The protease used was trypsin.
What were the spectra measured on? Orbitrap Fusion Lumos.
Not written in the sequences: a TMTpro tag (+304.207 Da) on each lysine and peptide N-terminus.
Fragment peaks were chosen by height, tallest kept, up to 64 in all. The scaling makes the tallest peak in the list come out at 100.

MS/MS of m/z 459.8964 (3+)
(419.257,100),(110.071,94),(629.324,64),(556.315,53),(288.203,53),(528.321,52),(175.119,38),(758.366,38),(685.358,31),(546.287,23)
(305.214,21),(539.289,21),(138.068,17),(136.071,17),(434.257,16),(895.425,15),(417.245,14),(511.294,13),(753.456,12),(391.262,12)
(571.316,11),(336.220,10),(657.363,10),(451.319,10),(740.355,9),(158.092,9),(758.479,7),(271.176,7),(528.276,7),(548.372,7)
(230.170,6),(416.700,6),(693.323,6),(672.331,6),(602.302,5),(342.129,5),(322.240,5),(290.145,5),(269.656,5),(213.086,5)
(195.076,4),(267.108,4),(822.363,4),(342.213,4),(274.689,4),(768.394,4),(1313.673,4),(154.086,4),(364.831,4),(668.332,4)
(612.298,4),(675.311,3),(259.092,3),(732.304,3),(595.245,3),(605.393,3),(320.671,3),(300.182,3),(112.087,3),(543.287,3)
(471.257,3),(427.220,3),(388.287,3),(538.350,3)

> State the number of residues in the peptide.
Residues: 8.

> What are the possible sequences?
#1 NHEM(+15.99)EEIR (confident)

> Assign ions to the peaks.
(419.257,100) [b1],(110.071,94) [immonium H],(629.324,64) [y5-CH4SO],(556.315,53) [b2],(288.203,53) [y2],(528.321,52) [a2],(175.119,38) [y1],(758.366,38) [y6-CH4SO],(685.358,31) [b3],(546.287,23) [y4]
(305.214,21) [cleaved tag],(539.289,21) [b2-NH3],(138.068,17) [unassigned],(136.071,17) [unassigned],(434.257,16) [unassigned],(895.425,15) [y7-CH4SO],(417.245,14) [y3],(511.294,13) [unassigned],(753.456,12) [unassigned],(391.262,12) [a1]
(571.316,11) [unassigned],(336.220,10) [unassigned],(657.363,10) [a3],(451.319,10) [unassigned],(740.355,9) [unassigned],(158.092,9) [y1-NH3],(758.479,7) [unassigned],(271.176,7) [y2-NH3],(528.276,7) [y4-H2O],(548.372,7) [unassigned]
(230.170,6) [unassigned],(416.700,6) [b4²⁺],(693.323,6) [y5],(672.331,6) [unassigned],(602.302,5) [unassigned],(342.129,5) [unassigned],(322.240,5) [unassigned],(290.145,5) [unassigned],(269.656,5) [b2-H2O²⁺],(213.086,5) [unassigned]
(195.076,4) [unassigned],(267.108,4) [int HE],(822.363,4) [y6],(342.213,4) [unassigned],(274.689,4) [unassigned],(768.394,4) [b4-CH4SO],(1313.673,4) [unassigned],(154.086,4) [unassigned],(364.831,4) [unassigned],(668.332,4) [b3-NH3]
(612.298,4) [unassigned],(675.311,3) [y5-H2O],(259.092,3) [int EE],(732.304,3) [unassigned],(595.245,3) [unassigned],(605.393,3) [unassigned],(320.671,3) [unassigned],(300.182,3) [unassigned],(112.087,3) [immonium R-NH3],(543.287,3) [unassigned]
(471.257,3) [unassigned],(427.220,3) [unassigned],(388.287,3) [unassigned],(538.350,3) [unassigned]

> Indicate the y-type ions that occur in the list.
y1, y2, y3, y4, y5 and y6.

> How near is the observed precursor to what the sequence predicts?
Error -0.4 ppm vs. calculated m/z 459.8966.

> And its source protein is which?
Structural maintenance of chromosomes protein 1A (Smc1a, Q9CU62), residues 888 to 895.

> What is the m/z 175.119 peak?
The peak at m/z 175.119 is the ion y1, which here means the last residue (R), charge 1+.